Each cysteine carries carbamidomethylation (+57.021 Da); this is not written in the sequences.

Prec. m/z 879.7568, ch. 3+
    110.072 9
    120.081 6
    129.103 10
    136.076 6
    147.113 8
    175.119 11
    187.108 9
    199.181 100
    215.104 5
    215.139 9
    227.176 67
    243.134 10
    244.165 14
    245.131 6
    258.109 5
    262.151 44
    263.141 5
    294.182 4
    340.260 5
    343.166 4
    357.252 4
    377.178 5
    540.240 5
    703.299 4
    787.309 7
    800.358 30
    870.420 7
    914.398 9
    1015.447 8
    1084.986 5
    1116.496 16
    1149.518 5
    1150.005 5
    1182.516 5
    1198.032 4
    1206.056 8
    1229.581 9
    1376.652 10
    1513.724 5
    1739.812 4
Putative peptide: IIIESNNNPEHFLTTNPYYDSR
ID confidence: 0.99
Not ruled out: n/a
Molecular formula: C117H173N31O39
Error: -0.8 ppm
Intensity explained: 79%
Cleavages seen: 16 of 21
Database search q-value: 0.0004
Observed mass: 2636.249 Da
Residues the ladder does not order: S5-N8, P9-E10
Ions assigned:
199.181 a2
227.176 b2
262.151 y2
800.358 y6
1116.496 y9
175.119 y1
243.134 internal-IE
1376.652 y11
914.398 y7
1229.581 y10
110.072 imm H
215.139 internal-LT
1015.447 y8
1206.056 y20 2+
136.076 imm Y
120.081 imm F
340.260 b3
540.240 y4
1149.518 y19 2+
377.178 y3
1513.724 y12
1084.986 y18 2+
1739.812 y14
703.299 y5

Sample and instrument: The digesting enzyme was trypsin. Acquisition was done on Q Exactive.